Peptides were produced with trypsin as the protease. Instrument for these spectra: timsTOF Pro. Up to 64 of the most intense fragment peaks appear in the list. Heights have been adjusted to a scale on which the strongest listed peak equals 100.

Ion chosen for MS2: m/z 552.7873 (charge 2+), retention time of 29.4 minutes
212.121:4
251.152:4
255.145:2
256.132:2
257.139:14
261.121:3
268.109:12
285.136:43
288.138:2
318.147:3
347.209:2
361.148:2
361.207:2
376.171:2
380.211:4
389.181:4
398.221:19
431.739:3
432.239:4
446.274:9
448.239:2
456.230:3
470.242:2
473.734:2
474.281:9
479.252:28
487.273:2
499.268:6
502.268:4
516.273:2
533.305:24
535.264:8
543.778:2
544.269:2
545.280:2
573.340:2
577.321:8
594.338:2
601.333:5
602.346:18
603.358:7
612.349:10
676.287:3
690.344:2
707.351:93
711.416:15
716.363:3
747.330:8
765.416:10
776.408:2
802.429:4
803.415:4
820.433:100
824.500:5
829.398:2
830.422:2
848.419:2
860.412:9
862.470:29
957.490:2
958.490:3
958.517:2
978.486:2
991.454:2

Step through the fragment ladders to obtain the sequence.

Taking the precursor at m/z 552.7873 with its charge of 2+, we get a neutral mass of 1103.560 Da.

Reading the y ions from the C-terminus, with water plus a proton (19.018) as the start:
y ion 347.209: +328.191 = residues left unassigned
y ion 446.274: +99.065 = V
y ion 533.305: +87.031 = S
y ion 707.351: +174.046 = C(+71.04)
y ion 820.433: +113.082 = L/I
y ion 957.490: +137.057 = H
Delta mass, final y ion to intact peptide (MH+): 147.08 = F

The b series goes from the N-terminus, and its starting value is a proton (1.007):
b2 285.136: +284.129 = maybe F + H; order not shown
b3 398.221: +113.085 = L/I
b ion 829.398: +431.177 = residues left unassigned
End of the b ladder to MH+ - H2O: 257.16 = maybe R + T; order not shown

Given the precursor mass, the b ion at 829.398 and the y ion at 347.209 break bonds that are 71.03 apart: A

So far the sequence reads FHLC[Propionamide]SVA<gap 257.16>, with masses in place of the unread parts. Each L may be isoleucine.

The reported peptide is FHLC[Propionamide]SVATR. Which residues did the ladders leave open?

257.16: TR, 257.149 by calculation
The peptide's calculated mass is 1103.555 Da.

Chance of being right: 99%
Identified fragments:
251.15	int. HL
257.14	a_2
285.14	b_2
288.14	int. LC[Propionamide]
347.21	y_3
380.21	b_3-H2O
398.22	b_3
446.27	y_4
470.24	y_8-H2O(2+)
479.25	y_8(2+)
516.27	y_5-NH3
533.31	y_5
543.78	p-H2O(2+)
544.27	p-NH3(2+)
707.35	y_6
802.43	y_7-H2O
803.42	y_7-NH3
820.43	y_7
829.40	b_7
957.49	y_8
958.49	y_8 isotope